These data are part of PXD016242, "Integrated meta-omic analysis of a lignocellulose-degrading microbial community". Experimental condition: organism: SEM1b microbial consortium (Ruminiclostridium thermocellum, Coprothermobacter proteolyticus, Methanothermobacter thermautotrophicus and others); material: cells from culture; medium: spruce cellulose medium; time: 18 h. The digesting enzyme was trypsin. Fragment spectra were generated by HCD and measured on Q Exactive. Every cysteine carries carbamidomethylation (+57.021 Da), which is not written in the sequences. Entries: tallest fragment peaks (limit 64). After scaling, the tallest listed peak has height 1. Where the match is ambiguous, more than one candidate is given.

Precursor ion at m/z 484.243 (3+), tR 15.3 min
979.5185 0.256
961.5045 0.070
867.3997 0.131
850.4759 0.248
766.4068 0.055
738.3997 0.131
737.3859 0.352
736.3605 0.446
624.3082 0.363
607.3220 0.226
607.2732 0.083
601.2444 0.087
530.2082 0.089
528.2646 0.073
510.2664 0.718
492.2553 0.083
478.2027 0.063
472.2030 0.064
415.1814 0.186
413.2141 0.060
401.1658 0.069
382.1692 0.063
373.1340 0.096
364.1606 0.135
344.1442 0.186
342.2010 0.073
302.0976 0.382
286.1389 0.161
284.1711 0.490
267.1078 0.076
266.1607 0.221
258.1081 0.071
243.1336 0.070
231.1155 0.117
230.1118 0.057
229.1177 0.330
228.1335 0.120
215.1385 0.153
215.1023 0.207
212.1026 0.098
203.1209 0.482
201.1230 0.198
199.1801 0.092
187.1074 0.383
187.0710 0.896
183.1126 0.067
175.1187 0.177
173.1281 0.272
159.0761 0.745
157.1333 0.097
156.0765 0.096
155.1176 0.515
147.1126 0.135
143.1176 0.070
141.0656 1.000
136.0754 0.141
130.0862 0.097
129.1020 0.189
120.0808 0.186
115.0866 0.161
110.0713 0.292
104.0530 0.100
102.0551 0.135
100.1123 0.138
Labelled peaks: 102.06 is Imm-E; 110.07 is Imm-H; 129.10 is y1-H2O; 130.09 is y1-NH3; 147.11 is y1; 159.08 is a2; 187.07 is b2; 230.11 is a3; 258.11 is b3; 266.16 is y2-H2O; 284.17 is y2; 286.14 is ADV internal; 302.10 is DAD internal; 342.20 is VEI internal; 344.14 is DVE internal; 364.16 is PEH internal; 373.13 is b4; 401.17 is DADV internal; 413.21 is y3; 415.18 is ADVE internal; 472.20 is b5; 478.20 is NPEH internal; 492.26 is y4-H2O; 510.27 is y4; 601.24 is b6; 624.31 is y5; 737.39 is y6; 850.48 is y7; 961.50 is y8-H2O; 979.52 is y8
Proposed peptides:
* ADADVEILNPEHK, very strong
Modified residues: none
Explained intensity: 51%
Bond coverage: 11 of 12
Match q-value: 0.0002
Protein: DNA-directed RNA polymerase subunit alpha (rpoA, A3DJK1)